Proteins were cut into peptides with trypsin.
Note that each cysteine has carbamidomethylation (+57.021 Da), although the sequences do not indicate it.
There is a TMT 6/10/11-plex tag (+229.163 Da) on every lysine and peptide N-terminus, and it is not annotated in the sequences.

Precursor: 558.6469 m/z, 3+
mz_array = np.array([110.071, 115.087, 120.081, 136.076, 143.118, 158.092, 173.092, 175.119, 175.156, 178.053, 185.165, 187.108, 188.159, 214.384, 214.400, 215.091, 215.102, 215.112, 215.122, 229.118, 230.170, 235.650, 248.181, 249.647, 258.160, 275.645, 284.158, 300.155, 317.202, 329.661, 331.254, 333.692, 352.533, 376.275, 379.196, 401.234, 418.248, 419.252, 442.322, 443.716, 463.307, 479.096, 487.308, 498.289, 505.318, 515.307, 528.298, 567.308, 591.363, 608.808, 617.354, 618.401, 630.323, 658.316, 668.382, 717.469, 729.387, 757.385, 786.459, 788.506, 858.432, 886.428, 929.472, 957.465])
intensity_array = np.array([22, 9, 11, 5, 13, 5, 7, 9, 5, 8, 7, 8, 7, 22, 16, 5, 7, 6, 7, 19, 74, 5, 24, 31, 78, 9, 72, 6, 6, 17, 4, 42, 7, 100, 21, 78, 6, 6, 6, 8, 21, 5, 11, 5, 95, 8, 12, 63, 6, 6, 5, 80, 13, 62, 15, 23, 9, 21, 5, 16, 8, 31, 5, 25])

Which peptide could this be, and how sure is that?
#1 GNPCVEAVLEK: 99%

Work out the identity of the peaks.
ion	m/z
y1	376.28
y2	505.32
y3	618.40
b2	401.23
intact tag	230.17
b4	658.32
b6	886.43
b7	957.47
y4	717.47
b5	757.39
int VE	229.12
y5	788.51
a4	630.32
y2-H2O	487.31
a5	729.39
a6	858.43
int VEA	300.16
b3	498.29
a7	929.47

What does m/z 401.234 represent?
The peak at m/z 401.234 is assigned to b2, which represents the first 2 residues (GN), charge 1+.

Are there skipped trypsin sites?
Zero missed sites.

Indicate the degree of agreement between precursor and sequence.
The expected m/z is 558.6481, making the error -2.1 ppm.